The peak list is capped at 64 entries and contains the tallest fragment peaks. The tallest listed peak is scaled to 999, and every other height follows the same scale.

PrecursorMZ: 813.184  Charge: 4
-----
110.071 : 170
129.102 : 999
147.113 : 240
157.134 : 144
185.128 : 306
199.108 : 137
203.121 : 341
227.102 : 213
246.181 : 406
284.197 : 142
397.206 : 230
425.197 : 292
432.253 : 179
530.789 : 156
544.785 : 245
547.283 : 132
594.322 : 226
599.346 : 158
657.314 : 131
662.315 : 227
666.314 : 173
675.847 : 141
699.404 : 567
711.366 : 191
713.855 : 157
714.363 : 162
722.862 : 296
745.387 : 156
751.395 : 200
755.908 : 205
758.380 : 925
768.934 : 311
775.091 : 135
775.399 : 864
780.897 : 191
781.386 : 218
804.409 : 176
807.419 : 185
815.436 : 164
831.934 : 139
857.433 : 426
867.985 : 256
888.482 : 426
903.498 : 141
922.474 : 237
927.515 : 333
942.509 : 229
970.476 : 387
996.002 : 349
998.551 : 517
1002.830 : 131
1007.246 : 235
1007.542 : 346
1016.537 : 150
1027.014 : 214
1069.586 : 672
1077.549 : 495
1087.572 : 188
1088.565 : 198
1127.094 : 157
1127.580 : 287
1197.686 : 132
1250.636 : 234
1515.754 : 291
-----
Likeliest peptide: MVGHYWLRNSSLAPTPELKAAIDGPLADVK (confidence 90%)
Theoretical neutral mass: 3248.7016 Da; Cleavages seen: 13 of 29; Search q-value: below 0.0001; Protein: Glucose-6-phosphate isomerase (pgi, B2UNS2); Organism: Akkermansia muciniphila; Residues whose order the peaks leave open: M1-H4, Y5-S11, P14-T15, P16-E17, I22-D23, G24-D28
Fragment annotation: 129.102: y1-18 | 758.380: b13^2 | 1069.586: y11 | 699.404: y7 | 998.551: y10 | 857.433: b15^2 | 246.181: y2 | 970.476: b17^2 | 203.121: a2 | 927.515: y9 | 768.934: y15^2 | 185.128: internal-LA | 722.862: b12^2 | 425.197: b4 | 1515.754: b13 | 867.985: y17^2 | 147.113: y1 | 397.206: internal-PLAD | 942.509: y26^3 | 1027.014: b18^2 | 227.102: internal-PE | 751.395: b20^3 | 666.314: b11^2 | 110.071: H immonium | 714.363: b12-18^2 iso1 | 599.346: y12^2 | 713.855: b12-18^2 | 157.134: internal-LA-28 | 903.498: y18^2 | 199.108: internal-PT | 1197.686: y12 | 657.314: b11-18^2

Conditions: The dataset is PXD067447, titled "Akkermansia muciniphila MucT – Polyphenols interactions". The sample analysed here came from Akkermansia muciniphila ATCC BAA-835. Experimental condition: strain: MucT (ATCC BAA-835); material: cells; medium: basal medium; treatment: vehicle control; time: 21 h. Digestion was done with trypsin. The mass spectrometer used was Orbitrap Exploris 480, with HCD as the fragmentation method.